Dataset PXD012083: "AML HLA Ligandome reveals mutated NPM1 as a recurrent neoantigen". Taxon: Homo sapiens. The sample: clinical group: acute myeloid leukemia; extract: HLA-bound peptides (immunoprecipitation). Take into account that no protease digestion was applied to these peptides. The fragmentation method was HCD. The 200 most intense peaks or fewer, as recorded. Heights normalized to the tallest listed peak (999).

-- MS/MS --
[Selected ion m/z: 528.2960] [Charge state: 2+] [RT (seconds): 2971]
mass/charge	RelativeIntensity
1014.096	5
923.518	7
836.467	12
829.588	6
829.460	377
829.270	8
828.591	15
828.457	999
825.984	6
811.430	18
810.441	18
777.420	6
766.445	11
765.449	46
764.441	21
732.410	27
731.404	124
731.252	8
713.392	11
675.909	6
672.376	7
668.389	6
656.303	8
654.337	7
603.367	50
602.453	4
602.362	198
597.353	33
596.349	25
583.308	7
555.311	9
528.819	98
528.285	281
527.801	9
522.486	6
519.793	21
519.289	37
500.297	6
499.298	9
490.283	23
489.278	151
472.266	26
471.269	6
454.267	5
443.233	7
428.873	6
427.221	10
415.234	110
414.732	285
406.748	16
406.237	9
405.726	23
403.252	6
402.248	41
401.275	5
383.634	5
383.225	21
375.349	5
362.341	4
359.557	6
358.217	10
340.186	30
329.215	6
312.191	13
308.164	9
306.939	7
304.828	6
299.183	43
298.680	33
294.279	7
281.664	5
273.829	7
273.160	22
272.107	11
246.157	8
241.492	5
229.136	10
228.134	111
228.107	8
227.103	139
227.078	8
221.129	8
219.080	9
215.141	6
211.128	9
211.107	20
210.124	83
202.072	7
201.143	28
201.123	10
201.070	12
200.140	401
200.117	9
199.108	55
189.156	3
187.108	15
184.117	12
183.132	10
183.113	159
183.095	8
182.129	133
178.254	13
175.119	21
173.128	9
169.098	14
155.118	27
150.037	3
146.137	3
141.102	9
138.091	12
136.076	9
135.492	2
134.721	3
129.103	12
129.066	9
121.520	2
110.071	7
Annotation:
  175.12 y1
  246.16 y2
  402.25 y4
  489.28 y5
  602.36 y6
  731.40 y7
  828.46 y8
  414.73 y8++
  228.13 b2
  810.44 b8
  471.27 y5-H2O
  713.39 y7-H2O
  811.43 y8-NH3
  405.73 y8-H2O++
  210.12 b2-H2O
  211.11 b2-NH3
  308.16 b3-NH3
  200.14 a2
  519.29 parent-H2O++
  173.13 int(IS-CO)
  183.11 int(IS-H2O)
  199.11 int(PE-CO)
  201.12 int(IS)
  227.10 int(PE)
  340.19 int(PEI)
  427.22 int(PEIS)
  583.31 int(PEISGV)
  184.12 int(IS-H2O) iso1
  201.14 a2 iso1
  211.13 b2-H2O iso1
  228.11 int(PE) iso1
  229.14 b2 iso1
  403.25 y4 iso1
  415.23 y8++ iso1
  490.28 y5 iso1
  519.79 parent-H2O++ iso1
  603.37 y6 iso1
  732.41 y7 iso1
  829.46 y8 iso1
Likeliest peptide: QVPEISGVAR
Probability: 99%
Mass error: +0.3 ppm
Intensity explained: 74%
Bonds covered: 7 of 9
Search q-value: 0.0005
Source protein: [F-actin]-monooxygenase MICAL1 (MICAL1, Q8TDZ2)
Location: 254-263
Organism: Homo sapiens
Order not fixed by the main ion series: Q1-V2, G7-V8